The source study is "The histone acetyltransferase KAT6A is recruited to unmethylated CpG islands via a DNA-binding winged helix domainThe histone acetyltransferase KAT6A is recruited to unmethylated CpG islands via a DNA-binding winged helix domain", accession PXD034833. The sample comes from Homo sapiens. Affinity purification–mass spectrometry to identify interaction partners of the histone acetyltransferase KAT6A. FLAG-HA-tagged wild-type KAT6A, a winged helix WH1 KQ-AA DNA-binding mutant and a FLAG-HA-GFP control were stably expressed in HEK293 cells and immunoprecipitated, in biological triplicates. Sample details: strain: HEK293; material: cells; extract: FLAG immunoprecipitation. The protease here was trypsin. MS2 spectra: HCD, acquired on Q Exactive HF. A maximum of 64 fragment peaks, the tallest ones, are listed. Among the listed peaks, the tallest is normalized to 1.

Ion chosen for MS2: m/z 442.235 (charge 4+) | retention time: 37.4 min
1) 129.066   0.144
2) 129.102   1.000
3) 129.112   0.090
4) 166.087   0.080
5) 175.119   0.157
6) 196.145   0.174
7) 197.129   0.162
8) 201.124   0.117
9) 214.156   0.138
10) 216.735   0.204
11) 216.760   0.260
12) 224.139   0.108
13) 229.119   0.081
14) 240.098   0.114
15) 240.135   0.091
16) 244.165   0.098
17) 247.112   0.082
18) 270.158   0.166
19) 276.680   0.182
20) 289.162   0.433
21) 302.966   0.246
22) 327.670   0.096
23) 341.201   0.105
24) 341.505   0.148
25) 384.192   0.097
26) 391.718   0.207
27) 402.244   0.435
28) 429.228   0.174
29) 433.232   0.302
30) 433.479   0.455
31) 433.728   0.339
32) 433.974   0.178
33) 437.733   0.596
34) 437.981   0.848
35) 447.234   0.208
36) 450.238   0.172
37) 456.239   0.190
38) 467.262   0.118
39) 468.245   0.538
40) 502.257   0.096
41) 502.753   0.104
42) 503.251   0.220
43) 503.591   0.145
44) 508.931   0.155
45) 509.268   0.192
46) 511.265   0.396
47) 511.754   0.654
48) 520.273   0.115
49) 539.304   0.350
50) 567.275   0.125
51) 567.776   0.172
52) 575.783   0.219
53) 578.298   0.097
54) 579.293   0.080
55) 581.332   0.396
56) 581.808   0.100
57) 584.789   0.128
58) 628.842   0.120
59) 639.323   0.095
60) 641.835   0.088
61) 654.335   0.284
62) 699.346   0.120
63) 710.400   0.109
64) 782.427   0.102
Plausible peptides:
1. QIKDLEQEKDHLNR: 99%
Calculated monoisotopic mass: 1764.9119 Da
Intensity explained: 54%
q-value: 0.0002
Precursor neutral mass: 1764.911 Da
Order not shown by the fragments: Q1-I2, K3-L5
Matched peaks:
1) 129.066   0.144 [?]
2) 129.102   1.000 [?]
3) 129.112   0.090 [imm(R)]
4) 166.087   0.080 [?]
5) 175.119   0.157 [y1]
6) 196.145   0.174 [?]
7) 197.129   0.162 [?]
8) 201.124   0.117 [internal DL-CO]
9) 214.156   0.138 [a2]
10) 216.735   0.204 [?]
11) 216.760   0.260 [?]
12) 224.139   0.108 [b2-H2O]
13) 229.119   0.081 [internal DL]
14) 240.098   0.114 [?]
15) 240.135   0.091 [?]
16) 244.165   0.098 [?]
17) 247.112   0.082 [?]
18) 270.158   0.166 [y4^2]
19) 276.680   0.182 [?]
20) 289.162   0.433 [y2]
21) 302.966   0.246 [?]
22) 327.670   0.096 [y5^2]
23) 341.201   0.105 [?]
24) 341.505   0.148 [?]
25) 384.192   0.097 [?]
26) 391.718   0.207 [y6^2]
27) 402.244   0.435 [y3]
28) 429.228   0.174 [?]
29) 433.232   0.302 [?]
30) 433.479   0.455 [?]
31) 433.728   0.339 [?]
32) 433.974   0.178 [?]
33) 437.733   0.596 [precursor-H2O^4]
34) 437.981   0.848 [precursor-NH3^4]
35) 447.234   0.208 [y7-H2O^2]
36) 450.238   0.172 [?]
37) 456.239   0.190 [y7^2]
38) 467.262   0.118 [b4-H2O]
39) 468.245   0.538 [b4-NH3]
40) 502.257   0.096 [?]
41) 502.753   0.104 [?]
42) 503.251   0.220 [?]
43) 503.591   0.145 [?]
44) 508.931   0.155 [y12^3]
45) 509.268   0.192 [y12^3 13C]
46) 511.265   0.396 [y8-H2O^2]
47) 511.754   0.654 [y8-NH3^2]
48) 520.273   0.115 [y8^2]
49) 539.304   0.350 [y4]
50) 567.275   0.125 [?]
51) 567.776   0.172 [?]
52) 575.783   0.219 [y9-H2O^2]
53) 578.298   0.097 [?]
54) 579.293   0.080 [?]
55) 581.332   0.396 [b5-NH3]
56) 581.808   0.100 [?]
57) 584.789   0.128 [y9^2]
58) 628.842   0.120 [?]
59) 639.323   0.095 [?]
60) 641.835   0.088 [?]
61) 654.335   0.284 [y5]
62) 699.346   0.120 [?]
63) 710.400   0.109 [?]
64) 782.427   0.102 [y6]